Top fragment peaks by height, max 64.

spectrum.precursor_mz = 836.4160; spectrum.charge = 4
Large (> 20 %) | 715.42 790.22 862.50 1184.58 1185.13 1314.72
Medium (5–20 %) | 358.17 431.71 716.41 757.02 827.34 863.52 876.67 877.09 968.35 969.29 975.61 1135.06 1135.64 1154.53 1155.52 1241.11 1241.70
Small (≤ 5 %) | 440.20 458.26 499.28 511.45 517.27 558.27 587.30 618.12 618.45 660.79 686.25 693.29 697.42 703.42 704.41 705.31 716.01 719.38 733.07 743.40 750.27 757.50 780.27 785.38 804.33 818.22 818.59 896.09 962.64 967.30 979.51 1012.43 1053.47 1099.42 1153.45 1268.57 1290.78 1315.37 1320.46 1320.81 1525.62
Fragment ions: 618.45 = y6+, 715.42 = y7+ +P, 862.50 = y8+ +F, 975.61 = y9+ +L, 979.51 = y18++, 962.64 = y27+++, 458.26 = b5+, 785.38 = b9+, 1135.06 = b22++, 1184.58 = b23++ +V, 790.22 = b23+++, 1241.11 = b24++ +L, 1314.72 = b25++ +F, 697.42 = y7-H2O+, 358.17 = y3-H2O+ or y7++, 863.52 = y8+ iso1
Proposed peptide: AAESVAAGKPWTDTPESERDVAVLFPGQGTQK [high, 90%]
Chemical formula: C146H228N40O50
Mass error: -5.4 ppm
Cleavages seen: 8 of 31
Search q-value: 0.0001
Protein: Malonyl-CoA:ACP transacylase (MAT) domain-containing protein (AB1Y20_014142, A0AB34IFB6)
Location: 146-177
Protein's organism: Prymnesium parvum
Order taken from the database: A1-V5, A6-K9, P10-T14, P15-A22, G27-K32

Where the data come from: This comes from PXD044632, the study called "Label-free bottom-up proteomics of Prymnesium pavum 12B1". The sample comes from Prymnesium parvum. Sample details: strain: 12B1; material: lyophilized cell pellet; extract: tryptic peptides (urea/SDS lysate). Enzyme: trypsin. The fragmentation method was CID, and the measurements were made on Orbitrap Fusion. Fragments were measured at unit resolution, so match them within 0.5 m/z.